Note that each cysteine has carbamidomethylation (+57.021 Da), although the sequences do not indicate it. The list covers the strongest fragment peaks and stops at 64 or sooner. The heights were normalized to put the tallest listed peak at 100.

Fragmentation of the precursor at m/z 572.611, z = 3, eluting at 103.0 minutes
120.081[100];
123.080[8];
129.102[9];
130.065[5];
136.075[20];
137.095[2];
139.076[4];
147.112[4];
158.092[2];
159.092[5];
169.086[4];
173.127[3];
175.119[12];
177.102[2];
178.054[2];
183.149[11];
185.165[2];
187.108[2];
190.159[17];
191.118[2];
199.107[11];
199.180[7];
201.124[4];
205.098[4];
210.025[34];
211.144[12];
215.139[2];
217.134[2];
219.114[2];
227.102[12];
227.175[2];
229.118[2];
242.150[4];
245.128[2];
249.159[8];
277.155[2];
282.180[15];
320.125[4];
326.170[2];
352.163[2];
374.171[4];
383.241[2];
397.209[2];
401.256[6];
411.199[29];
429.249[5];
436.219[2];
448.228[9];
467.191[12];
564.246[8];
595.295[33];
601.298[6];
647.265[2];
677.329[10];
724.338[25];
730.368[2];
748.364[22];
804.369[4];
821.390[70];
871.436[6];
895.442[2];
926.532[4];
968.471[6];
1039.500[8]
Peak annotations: 120.081 F immonium | 158.092 y1-NH3 | 159.092 W immonium | 175.119 y1 | 177.102 a2 | 183.149 PL-CO internal | 191.118 AF-CO internal | 199.107 PE-CO internal | 205.098 b2 | 211.144 PL internal | 217.134 FP-CO internal | 219.114 AF internal | 227.102 PE internal | 245.128 FP internal | 282.180 PLA internal | 320.125 GFD internal | 326.170 DPL internal | 352.163 b3 | 374.171 FPE internal | 397.209 DPLA internal | 411.199 y6 2+ | 429.249 PLAF internal | 448.228 y3 | 467.191 b4 | 564.246 b5 | 595.295 y4 | 677.329 b6 | 724.338 y5 | 748.364 b7 | 804.369 y6-NH3 | 821.390 y6 | 895.442 b8 | 968.471 y7 | 1039.500 y8
Candidate: FGFDPLAFPEFSWR
Assignment confidence: 99%
Formula: C86H110N18O20 | Theoretical neutral mass: 1714.8144 Da | Bonds covered: 11 of 13 | Species: Homo sapiens | Observed mass: 1714.811 Da | Order not fixed by the main ion series: F1-G2, S12-W13

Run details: Species: Homo sapiens. Conditions of this sample: material: lung tissue; clinical group: adjacent non-malignant lung tissue; method: nanoLC-MS/MS, Q Exactive Plus, data-dependent, label-free. The protease used was trypsin. How were the ions fragmented? By HCD.